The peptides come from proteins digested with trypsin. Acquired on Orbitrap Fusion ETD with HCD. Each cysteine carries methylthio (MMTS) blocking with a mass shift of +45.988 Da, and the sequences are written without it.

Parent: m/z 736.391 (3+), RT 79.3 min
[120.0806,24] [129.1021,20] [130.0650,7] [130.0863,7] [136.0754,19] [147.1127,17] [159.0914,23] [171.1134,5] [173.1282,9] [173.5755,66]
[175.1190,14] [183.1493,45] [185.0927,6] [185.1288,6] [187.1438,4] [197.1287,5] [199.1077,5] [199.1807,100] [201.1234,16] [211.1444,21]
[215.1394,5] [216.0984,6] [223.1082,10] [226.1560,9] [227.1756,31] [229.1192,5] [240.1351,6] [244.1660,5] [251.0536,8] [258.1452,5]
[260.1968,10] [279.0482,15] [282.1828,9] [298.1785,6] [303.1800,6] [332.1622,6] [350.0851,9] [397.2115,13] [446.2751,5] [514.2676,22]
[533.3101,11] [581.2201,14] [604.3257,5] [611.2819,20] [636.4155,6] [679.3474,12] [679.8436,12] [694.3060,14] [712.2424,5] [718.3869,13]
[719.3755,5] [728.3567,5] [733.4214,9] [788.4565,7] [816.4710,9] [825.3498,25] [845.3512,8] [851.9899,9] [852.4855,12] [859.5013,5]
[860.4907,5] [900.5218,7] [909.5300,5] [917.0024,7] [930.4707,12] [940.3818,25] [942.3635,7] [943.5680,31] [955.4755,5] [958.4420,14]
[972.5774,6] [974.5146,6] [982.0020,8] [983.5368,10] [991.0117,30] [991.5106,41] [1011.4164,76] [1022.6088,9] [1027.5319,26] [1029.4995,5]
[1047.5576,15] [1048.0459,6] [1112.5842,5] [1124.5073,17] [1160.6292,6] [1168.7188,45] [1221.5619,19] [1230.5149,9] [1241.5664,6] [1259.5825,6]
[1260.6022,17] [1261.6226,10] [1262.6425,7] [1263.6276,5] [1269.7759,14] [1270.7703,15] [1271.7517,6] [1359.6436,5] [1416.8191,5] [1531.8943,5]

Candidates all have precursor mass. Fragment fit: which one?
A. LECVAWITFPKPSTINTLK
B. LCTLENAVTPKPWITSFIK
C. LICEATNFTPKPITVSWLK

The answer is C.

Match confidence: near certain
Fragment assignments:
  120.0806 F immonium
  129.1021 y1-18
  130.0863 y1-17
  147.1127 y1
  159.0914 W immonium
  199.1807 a2
  227.1756 b2
  260.1968 y2
  350.0851 CEA internal
  446.2751 y3
  533.3101 y4
  636.4155 PKPITV internal
  733.4214 y6
  816.4710 y14(2+)
  851.9899 y15(2+)
  852.4855 y15(2+) iso1
  943.5680 y8
  982.0020 y17-18(2+)
  991.0117 y17(2+)
  991.5106 y17(2+) iso1
  1047.5576 y18(2+)
  1168.7188 y10
  1269.7759 y11
  1270.7703 y11 iso1
  1416.8191 y12